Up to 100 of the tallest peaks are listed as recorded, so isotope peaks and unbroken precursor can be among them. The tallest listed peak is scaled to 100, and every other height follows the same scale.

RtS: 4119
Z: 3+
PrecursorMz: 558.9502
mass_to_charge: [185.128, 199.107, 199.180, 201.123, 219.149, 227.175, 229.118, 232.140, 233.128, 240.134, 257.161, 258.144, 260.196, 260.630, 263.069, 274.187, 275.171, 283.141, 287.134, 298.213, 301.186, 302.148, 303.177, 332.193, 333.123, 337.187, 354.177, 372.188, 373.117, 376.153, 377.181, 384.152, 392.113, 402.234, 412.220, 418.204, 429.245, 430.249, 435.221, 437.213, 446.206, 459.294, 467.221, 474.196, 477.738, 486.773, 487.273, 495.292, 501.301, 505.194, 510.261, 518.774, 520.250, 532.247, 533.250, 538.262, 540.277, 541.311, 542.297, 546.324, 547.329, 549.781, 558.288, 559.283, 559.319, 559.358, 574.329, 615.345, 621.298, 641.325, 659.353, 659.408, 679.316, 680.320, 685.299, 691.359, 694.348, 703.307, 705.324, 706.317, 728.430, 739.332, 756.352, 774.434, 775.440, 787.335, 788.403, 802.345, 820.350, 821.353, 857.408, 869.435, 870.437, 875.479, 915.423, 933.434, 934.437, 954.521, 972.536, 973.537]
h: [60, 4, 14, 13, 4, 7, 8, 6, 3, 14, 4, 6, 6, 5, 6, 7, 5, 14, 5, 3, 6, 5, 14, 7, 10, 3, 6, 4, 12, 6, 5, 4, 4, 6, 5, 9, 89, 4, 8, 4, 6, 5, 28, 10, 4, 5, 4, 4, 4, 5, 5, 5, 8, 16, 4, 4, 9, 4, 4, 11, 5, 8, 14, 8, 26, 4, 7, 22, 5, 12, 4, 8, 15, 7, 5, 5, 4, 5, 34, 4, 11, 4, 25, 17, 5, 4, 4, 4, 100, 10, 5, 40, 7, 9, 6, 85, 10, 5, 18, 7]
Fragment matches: y2 +LK at 260.196, y5 +GAA at 459.294, y6 +S at 546.324, y7 +L at 659.408, y8 +D at 774.434, y9 +T at 875.479, y10 +P at 972.536, y10^2 at 486.773, y13^3 +PSM(ox) at 435.221, b2 +EK at 258.144, b3 +N at 372.188, b6 +PSM(ox) at 703.307, y10-H2O at 954.521, b2-H2O at 240.134, b3-H2O at 354.177, b5-H2O at 538.262, b6-H2O at 685.299, b15-NH3^2 at 756.352, int SGAA at 287.134, y10^2 M+1 at 487.273, y6 M+1 at 547.329, y8 M+1 at 775.440, y10 M+1 at 973.537
Assignment: EKNPSM(ox)PTDLSGAALK (secure, 99%)
PTMs: oxidation on M6
Molecular formula: C70H119N19O26S
Theoretical neutral mass: 1673.8294 Da
Mass error: -0.4 ppm
Intensity explained: 17%
Bond coverage: 9 of 15
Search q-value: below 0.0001
From protein: Pentapeptide repeat family protein (CT0918, Q8KDX6)
Organism: Chlorobaculum tepidum
Precursor neutral mass: 1673.829 Da
Stretches of unproven order: E1-K2, P4-M6, G12-A14, L15-K16
Further peaks fit a co-eluting peptide: ALLDM(ox)EPGQK [z=2] - b2 at 185.128, y2 at 275.171, b3 at 298.213, y3 at 332.193, y4 at 429.245, y5 at 558.288, y6 at 705.324, y7 at 820.350, y8 at 933.434

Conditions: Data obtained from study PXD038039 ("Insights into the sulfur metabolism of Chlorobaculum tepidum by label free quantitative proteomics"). Derived from Chlorobaculum tepidum TLS. Label-free proteomics of the green sulfur bacterium Chlorobaculum tepidum at different metabolic states: sulfur production (10 h), start (20 h) and end (40 h) of sulfur consumption after incubation. Whole cell lysates and purified extracellular sulfur globules were analysed. Recorded for this sample: material: whole cell lysate; time: 20 hours post incubation. Digestion was done with trypsin. Fragmentation | HCD.